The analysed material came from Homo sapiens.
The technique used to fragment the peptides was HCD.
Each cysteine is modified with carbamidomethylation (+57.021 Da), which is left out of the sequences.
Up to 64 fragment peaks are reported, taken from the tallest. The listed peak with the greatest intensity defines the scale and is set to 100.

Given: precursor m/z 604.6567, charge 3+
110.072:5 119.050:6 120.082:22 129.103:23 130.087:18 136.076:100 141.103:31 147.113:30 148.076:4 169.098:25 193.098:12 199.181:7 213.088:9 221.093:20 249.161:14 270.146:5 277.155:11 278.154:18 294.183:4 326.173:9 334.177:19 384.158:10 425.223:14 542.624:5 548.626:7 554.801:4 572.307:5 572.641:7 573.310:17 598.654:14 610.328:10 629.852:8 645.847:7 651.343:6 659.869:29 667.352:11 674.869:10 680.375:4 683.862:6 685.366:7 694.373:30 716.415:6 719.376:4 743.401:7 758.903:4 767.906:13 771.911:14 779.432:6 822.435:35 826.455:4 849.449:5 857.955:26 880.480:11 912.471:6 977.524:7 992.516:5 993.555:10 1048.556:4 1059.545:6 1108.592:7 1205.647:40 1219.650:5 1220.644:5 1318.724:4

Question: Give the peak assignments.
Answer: y1+ +K at 147.11; y2+ +M at 278.15; y3+ +F at 425.22; y5+ +IE at 667.35; y5++ at 334.18; y8+ +PLD at 992.52; y11++ +SLR at 674.87; y12++ +H at 743.40; y13++ +G at 771.91; y14++ +T at 822.44; y14+++ at 548.63; y15++ +A at 857.96; y15+++ at 572.31; b2+ +PA at 169.10; b3+ +T at 270.15; b11++ at 573.31; b12++ +I at 629.85; b13++ +E at 694.37; b14++ +F at 767.91; y1-H2O+ at 129.10; y1-NH3+ at 130.09; y15-NH3++ at 849.45; b13-H2O++ at 685.37; b14-H2O++ at 758.90; a2+ at 141.10; precursor-H2O+++ at 598.65; internal-PLD at 326.17; imm. H at 110.07; imm. F at 120.08; y15+++ M+1 at 572.64

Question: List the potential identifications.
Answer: PATGHSLRPLDIEFMK
Assignment confidence: firm
Other candidates: none